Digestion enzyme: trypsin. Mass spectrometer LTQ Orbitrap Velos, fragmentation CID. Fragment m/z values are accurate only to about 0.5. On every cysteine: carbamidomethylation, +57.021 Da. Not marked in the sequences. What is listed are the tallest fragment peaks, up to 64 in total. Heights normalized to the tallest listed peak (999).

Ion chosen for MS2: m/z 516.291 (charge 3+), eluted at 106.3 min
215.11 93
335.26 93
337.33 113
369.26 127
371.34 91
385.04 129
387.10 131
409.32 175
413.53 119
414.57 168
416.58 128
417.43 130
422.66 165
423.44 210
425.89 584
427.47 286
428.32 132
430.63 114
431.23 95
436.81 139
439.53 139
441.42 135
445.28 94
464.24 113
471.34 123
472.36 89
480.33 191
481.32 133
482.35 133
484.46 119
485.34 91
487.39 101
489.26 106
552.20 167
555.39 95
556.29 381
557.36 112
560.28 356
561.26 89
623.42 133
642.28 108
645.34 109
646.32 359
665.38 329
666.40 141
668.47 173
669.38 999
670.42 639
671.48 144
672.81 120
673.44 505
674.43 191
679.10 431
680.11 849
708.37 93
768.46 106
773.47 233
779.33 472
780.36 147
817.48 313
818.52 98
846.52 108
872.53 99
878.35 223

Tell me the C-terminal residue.
Lysine, symbol K.

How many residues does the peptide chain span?
Number of residues: 13.

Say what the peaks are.
b4 at 464.24, y4 at 556.29, y4 M+1 at 557.36, y10++ at 623.42, b11++ at 642.28, y5 at 669.38, y11++ at 680.11, b6 at 708.37, y6 at 768.46, b7 at 779.33, b7 M+1 at 780.36, b8 at 878.35

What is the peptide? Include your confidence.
{"GMLR[Label:13C(6)]EDAVLEYLK[Label:2H(4)]": "99%"}

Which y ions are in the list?
y4, y5, y6, y10 and y11.

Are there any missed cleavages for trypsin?
No missed cleavages.

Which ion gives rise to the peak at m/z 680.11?
The ion y11++ gives the peak at m/z 680.11; it corresponds to the last 11 residues (LREDAVLEYLK), charge 2+.